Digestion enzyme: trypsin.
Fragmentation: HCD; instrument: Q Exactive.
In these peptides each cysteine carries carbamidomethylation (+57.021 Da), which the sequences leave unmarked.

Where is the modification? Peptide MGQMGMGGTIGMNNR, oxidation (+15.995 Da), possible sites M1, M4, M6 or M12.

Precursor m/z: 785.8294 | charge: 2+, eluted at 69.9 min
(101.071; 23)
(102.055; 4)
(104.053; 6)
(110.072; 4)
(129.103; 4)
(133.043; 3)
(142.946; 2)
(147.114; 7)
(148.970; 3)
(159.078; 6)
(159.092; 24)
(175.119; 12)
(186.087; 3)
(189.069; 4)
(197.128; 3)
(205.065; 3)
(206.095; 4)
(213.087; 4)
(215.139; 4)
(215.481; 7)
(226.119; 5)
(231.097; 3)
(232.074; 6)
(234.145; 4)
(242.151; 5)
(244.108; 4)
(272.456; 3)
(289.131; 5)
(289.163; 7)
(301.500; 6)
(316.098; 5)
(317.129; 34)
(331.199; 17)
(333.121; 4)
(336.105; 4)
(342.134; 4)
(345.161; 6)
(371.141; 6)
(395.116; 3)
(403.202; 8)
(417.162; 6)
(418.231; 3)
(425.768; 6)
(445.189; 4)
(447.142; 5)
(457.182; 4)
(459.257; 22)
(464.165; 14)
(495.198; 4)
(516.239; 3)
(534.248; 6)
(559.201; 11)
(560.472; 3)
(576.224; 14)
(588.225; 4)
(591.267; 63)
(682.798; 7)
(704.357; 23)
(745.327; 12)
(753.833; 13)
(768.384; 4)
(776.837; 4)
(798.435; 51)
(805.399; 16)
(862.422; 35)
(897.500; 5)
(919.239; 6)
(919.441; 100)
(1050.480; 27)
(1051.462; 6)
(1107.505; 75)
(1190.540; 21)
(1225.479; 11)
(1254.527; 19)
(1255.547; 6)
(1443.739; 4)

Modification site M4, peptide MGQM[Oxidation]GMGGTIGMNNR. Take b4 at 464.165, y10 at 1050.480 and y11 at 1107.505: this evidence fits M4 and not M6. The ions b2 at 189.069, b3 at 317.129 and y12 at 1254.527 fit M4 and not M1. The signal assigned to y5 at 591.267, y9 at 919.441 and y11 at 1107.505 is compatible with M4 and not with M12.

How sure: 0.90
Peak assignments: 101.071 imm. Q; 104.053 imm. M; 159.078 internal GT; 175.119 y1; 186.087 internal GQ; 189.069 b2; 197.128 internal TI-H2O; 205.065 internal M[Oxidation]G; 215.139 internal TI; 289.131 a3; 289.163 y2; 317.129 b3; 333.121 internal GQM[Oxidation]; 336.105 internal M[Oxidation]GM; 403.202 y3; 447.142 b4-NH3; 464.165 b4; 516.239 y4-H2O; 534.248 y4; 588.225 b6-CH4SO; 591.267 y5; 682.798 y13-H2O++; 704.357 y6; 753.833 prec-CH4SO++; 776.837 prec-H2O++; 805.399 y7; 862.422 y8; 919.441 y9; 1050.480 y10; 1107.505 y11; 1190.540 y12-CH4SO; 1254.527 y12